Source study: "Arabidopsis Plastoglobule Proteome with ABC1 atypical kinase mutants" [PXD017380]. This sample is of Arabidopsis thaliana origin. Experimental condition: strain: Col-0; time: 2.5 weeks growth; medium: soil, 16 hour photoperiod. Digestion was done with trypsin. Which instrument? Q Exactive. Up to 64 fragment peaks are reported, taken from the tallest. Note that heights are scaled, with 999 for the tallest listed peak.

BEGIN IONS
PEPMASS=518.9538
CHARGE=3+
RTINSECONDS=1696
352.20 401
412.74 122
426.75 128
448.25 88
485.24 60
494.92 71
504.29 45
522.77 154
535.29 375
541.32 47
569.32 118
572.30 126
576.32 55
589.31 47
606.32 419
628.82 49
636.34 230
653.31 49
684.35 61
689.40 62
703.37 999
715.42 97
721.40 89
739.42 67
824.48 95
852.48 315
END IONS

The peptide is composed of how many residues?
15 amino acid residues.

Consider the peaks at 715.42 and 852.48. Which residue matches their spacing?
The residue matching the gap of 137.06 is histidine (H), residue mass 137.06.

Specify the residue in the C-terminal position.
Arginine, R.

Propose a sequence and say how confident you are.
[Acetyl]-AGIKVFGHPASTATR - 99%

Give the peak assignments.
352.20 y7++, 426.75 b8++, 448.25 y4+, 522.77 y10++, 535.29 y5+, 572.30 y11++, 606.32 y6+, 636.34 y12++, 703.37 y7+, 715.42 b7+, 721.40 y14++, 824.48 a8+, 852.48 b8+

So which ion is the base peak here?
m/z 703.37 is assigned as y7+, that is, the last 7 residues (PASTATR), charge 1+.

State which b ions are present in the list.
b7 and b8.

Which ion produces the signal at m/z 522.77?
The peak at m/z 522.77 is assigned to y10++, which represents the last 10 residues (FGHPASTATR), charge 2+.